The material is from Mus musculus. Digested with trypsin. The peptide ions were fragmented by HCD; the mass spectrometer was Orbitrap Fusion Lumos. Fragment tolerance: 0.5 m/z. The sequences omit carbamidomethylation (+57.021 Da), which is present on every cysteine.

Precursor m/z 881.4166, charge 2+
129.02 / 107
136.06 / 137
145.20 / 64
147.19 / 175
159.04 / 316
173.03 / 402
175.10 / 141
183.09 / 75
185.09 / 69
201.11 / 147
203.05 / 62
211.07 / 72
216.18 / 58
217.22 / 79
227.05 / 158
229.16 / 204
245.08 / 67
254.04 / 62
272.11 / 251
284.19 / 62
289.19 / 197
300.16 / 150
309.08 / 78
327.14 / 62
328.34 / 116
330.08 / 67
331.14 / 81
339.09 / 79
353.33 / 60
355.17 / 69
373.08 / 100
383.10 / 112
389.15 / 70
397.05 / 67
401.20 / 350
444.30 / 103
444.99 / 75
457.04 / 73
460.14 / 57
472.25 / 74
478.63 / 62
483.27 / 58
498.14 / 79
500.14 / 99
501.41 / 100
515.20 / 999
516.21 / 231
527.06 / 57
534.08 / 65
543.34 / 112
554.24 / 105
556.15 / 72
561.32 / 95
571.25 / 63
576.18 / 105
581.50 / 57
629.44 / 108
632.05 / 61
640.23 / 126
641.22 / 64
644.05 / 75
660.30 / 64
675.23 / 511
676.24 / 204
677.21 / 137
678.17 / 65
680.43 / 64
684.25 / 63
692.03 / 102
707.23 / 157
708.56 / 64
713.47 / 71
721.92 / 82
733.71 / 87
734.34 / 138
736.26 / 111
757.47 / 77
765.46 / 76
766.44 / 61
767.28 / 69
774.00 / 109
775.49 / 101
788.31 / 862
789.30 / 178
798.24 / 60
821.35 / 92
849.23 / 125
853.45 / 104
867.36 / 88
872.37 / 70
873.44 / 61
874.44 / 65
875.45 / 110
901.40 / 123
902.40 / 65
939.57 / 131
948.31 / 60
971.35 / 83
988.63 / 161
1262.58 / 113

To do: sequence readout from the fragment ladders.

Precursor (2+) at m/z 881.4166: neutral mass 1760.819 Da.

y-ion ladder, read starting at the C-terminus, from H2O plus a proton (19.018):
y1 175.10: +156.08 = R
y2 289.19: +114.09 = N
y4 515.20: +226.01 = possibly E + P, or L/I + L/I
y5 675.23: +160.03 = C(+57.02)
y6 788.31: +113.08 = L/I
y7 901.40: +113.09 = L/I
y? 1262.58: +361.18 = an open gap
Going from the last y ion to the whole peptide (MH+): 499.25 = an open gap

In the b series, reading runs from the N-terminus and begins at a proton (1.007):
b2 173.03: +172.02 = possibly A + T, or D + G
b3 272.11: +99.08 = V
b4 401.20: +129.09 = E
b5 500.14: +98.94 = V
b6 660.30: +160.16 = C(+57.02)

Between the cleavages of b 660.30 and y 901.40, by the precursor mass: 201.13 = possibly N + S

Partial sequence: [172.02]VEVC[201.13]LLC[226.01]NR. Any L could be I.

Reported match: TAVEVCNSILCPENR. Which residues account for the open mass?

The gap of 172.02 is TA, calculated 172.085.
The gap of 201.13 is NS, calculated 201.075.
The gap of 226.01 is PE, calculated 226.095.
Its calculated mass is 1760.819 Da, and the precursor gives 1760.819.

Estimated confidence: 99%
Interpreted peaks: y1 +R (175.10), y2 +N (289.19), y4 +PE (515.20), y5 +C (675.23), y6 +L (788.31), y7 +I (901.40), y10 +CNS (1262.58), b2 +TA (173.03), b3 +V (272.11), b4 +E (401.20), b5 +V (500.14), b6 +C (660.30), y4-NH3 (498.14), b3-H2O (254.04), b4-H2O (383.10), a2 (145.20), a4 (373.08), a5 (472.25), precursor-H2O^2+ (872.37), y4 isotope (516.21), y5 isotope (676.24), y6 isotope (789.30), y7 isotope (902.40)